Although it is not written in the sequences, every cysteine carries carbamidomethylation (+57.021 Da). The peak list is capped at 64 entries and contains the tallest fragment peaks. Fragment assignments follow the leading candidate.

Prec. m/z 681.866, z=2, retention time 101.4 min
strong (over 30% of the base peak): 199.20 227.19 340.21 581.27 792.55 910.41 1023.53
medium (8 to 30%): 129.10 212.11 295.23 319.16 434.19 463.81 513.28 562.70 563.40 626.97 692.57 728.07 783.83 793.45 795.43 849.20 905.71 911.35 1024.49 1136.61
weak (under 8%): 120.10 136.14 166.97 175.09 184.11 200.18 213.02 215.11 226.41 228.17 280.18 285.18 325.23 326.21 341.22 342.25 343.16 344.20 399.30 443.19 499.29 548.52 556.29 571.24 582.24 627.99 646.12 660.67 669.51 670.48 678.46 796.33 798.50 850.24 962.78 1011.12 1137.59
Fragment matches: y1 +R 175.09, y3 +SG 319.16, y4 +D 434.19, y5 +F 581.27, y7 +DV 795.43, y8 +D 910.41, y9 +I 1023.53, y10 +L 1136.61, b2 +LL 227.19, b3 +L 340.21, y2-NH3 215.11, a2 199.20, imm. F 120.10, y5 13C 582.24, y7 13C 796.33, y8 13C 911.35, y9 13C 1024.49, y10 13C 1137.59
Peptide: LLLIDDVFDSGR
P(correct): 0.99
PTMs: none
Molecular formula: C61H99N15O20
Monoisotopic mass: 1361.7191 Da
Intensity explained: 57%
Precursor neutral mass: 1361.717 Da
Order not fixed by the main ion series: D6-V7, S10-G11

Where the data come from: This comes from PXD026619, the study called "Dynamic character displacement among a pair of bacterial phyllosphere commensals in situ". Species in the dataset: Rhizobium sp. Leaf68 and Sphingomonas sp. Leaf257. Protease: trypsin. Which instrument and fragmentation? Orbitrap Fusion and HCD. The fragment scans are low resolution (about ±0.5 m/z).